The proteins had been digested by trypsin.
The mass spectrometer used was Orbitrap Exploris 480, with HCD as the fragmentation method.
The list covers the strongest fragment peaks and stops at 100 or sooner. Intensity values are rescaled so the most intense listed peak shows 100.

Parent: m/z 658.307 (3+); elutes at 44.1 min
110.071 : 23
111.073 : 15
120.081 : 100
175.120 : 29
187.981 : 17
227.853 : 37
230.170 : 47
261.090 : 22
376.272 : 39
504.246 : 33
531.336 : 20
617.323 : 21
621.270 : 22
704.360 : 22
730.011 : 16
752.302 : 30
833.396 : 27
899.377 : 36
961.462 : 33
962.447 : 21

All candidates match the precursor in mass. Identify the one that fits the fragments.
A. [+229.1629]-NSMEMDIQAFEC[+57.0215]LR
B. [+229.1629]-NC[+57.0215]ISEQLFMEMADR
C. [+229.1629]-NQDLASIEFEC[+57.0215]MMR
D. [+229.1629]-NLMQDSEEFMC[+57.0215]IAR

Choose B, [+229.1629]-NC[+57.0215]ISEQLFMEMADR.

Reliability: very high
Matched peaks:
ion	m/z
y1	175.120
y5	621.270
y6	752.302
y7	899.377
b2	504.246
b3	617.323
b4	704.360
b5	833.396
b6	961.462
int. ME	261.090
F immonium	120.081
tag ion	230.170